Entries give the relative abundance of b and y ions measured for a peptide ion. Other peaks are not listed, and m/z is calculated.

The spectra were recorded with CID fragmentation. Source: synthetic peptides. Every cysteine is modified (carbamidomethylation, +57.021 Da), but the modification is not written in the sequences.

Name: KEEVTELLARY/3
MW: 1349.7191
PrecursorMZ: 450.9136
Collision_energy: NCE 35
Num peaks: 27
182.081 104 y1
205.113 4 y3²⁺
258.145 4 b2
261.655 175 y4²⁺
294.155 34 b5²⁺
318.197 186 y5²⁺
338.182 99 y2
358.677 58 b6²⁺
382.719 43 y6²⁺
387.187 6 b3
409.219 999 y3
415.219 356 b7²⁺
433.243 98 y7²⁺
471.761 501 b8²⁺
482.777 3 y8²⁺
486.256 51 b4
507.279 85 b9²⁺
522.303 567 y4
547.298 5 y9²⁺
585.330 427 b10²⁺
587.304 53 b5
611.819 8 y10²⁺
635.388 111 y5
716.346 366 b6
764.430 18 y6
829.430 313 b7
942.514 1 b8

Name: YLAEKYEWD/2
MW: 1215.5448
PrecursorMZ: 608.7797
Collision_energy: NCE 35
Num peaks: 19
277.155 308 b2
303.168 113 b5²⁺
320.124 110 y2
348.192 75 b3
435.187 4 y6²⁺
449.167 32 y3
449.221 32 b7²⁺
470.706 22 y7²⁺
477.234 99 b4
527.248 17 y8²⁺
542.261 406 b8²⁺
612.230 2 y4
740.325 88 y5
768.393 40 b6
869.368 146 y6
897.435 271 b7
940.405 999 y7
1053.489 27 y8
1083.515 61 b8

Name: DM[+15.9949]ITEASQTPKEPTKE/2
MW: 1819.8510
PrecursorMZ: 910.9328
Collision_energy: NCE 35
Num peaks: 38
263.070 31 b2
276.155 39 y2
376.154 47 b3
377.203 31 y3
465.251 2 y8²⁺
474.256 460 y4
477.201 50 b4
529.280 6 y9²⁺
603.298 84 y5
606.244 42 b5
608.314 20 y11²⁺
672.836 30 y12²⁺
674.308 15 b12²⁺
677.281 108 b6
722.835 6 b13²⁺
723.360 107 y13²⁺
731.393 65 y6
764.313 111 b7
773.359 11 b14²⁺
779.902 167 y14²⁺
828.446 999 y7
837.406 70 b15²⁺
853.419 385 y15²⁺
892.372 137 b8
929.494 443 y8
993.419 247 b9
1057.552 61 y9
1090.472 7 b10
1144.584 435 y10
1215.622 353 y11
1218.567 25 b11
1344.664 150 y12
1347.610 426 b12
1444.662 8 b13
1445.712 166 y13
1545.710 51 b14
1558.796 25 y14
1673.805 1 b15